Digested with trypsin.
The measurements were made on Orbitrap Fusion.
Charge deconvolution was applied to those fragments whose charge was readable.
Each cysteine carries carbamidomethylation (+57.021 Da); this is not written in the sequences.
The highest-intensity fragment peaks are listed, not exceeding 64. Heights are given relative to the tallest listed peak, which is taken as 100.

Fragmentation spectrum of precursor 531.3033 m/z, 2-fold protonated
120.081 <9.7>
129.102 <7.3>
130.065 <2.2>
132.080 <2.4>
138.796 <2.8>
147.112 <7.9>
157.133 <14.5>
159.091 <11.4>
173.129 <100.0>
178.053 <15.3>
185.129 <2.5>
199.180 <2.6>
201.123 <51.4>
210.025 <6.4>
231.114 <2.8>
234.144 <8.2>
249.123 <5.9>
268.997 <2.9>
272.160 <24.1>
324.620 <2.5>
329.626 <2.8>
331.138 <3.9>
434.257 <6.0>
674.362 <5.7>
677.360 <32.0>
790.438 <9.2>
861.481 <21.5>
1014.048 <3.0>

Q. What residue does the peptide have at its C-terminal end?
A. It is lysine (K).

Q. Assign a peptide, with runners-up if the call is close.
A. SLAIGWSLSK, 99%

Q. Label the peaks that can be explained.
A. 147.11 [y(1)], 234.14 [y(2)], 434.26 [y(4)], 677.36 [y(6)], 790.44 [y(7)], 861.48 [y(8)], 201.12 [b(2)], 272.16 [b(3)], 129.10 [y(1)-H2O], 173.13 [a(2)], 157.13 [internal-LA-CO], 185.13 [internal-LA], 331.14 [internal-GWS], 159.09 [imm. W]

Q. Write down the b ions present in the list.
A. b2 and b3.

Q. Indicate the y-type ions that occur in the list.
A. y1, y2, y4, y6, y7 and y8.

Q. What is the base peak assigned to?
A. Ion: a(2). m/z: 173.129. Corresponds to the first 2 residues (SL), charge 1+, minus CO.